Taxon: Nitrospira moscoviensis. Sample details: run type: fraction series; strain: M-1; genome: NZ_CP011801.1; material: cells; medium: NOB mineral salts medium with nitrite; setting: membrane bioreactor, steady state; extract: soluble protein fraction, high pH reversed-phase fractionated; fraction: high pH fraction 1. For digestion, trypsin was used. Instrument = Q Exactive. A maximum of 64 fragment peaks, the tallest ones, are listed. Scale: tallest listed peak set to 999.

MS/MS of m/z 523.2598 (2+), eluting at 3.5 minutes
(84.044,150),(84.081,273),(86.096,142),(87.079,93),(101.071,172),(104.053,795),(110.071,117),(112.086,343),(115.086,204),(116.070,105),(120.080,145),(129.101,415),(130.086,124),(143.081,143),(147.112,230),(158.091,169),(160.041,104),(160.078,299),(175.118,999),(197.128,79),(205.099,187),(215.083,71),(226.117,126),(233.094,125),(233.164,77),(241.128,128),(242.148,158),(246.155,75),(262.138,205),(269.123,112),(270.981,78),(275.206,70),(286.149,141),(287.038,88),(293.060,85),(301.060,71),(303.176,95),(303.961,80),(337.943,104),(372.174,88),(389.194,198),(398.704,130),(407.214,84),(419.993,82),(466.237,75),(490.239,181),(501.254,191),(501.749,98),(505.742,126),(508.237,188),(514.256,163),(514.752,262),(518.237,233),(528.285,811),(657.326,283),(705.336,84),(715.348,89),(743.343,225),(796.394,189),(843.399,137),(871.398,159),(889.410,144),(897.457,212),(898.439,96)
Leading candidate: MTREPQQR (secure, 98%)
Molecular formula: C41H72N16O14S | Monoisotopic mass: 1044.5135 Da | Error: -8.0 ppm | Bond coverage: 5 of 7 | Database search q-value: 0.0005 | Source protein: Methylenetetrahydrofolate reductase (metF, A0A0K2G846) | Observed mass: 1044.505 Da | Order not shown by the fragments: M1-T2, P5-Q6
Matched peaks: 84.044 [imm. E-H2O] | 101.071 [imm. Q] | 104.053 [imm. M] | 112.086 [imm. R-NH3] | 158.091 [y1-NH3] | 175.118 [y1] | 205.099 [a2] | 215.083 [b2-H2O] | 226.117 [internal PQ] | 233.094 [b2] | 286.149 [y2-NH3] | 303.176 [y2] | 372.174 [b6++] | 389.194 [b3] | 398.704 [y6-NH3++] | 407.214 [y6++] | 490.239 [a4] | 514.256 [prec-H2O++] | 514.752 [prec-NH3++] | 518.237 [b4] | 528.285 [y4] | 657.326 [y5] | 715.348 [a6] | 743.343 [b6] | 796.394 [y6-NH3] | 871.398 [b7] | 897.457 [y7-NH3]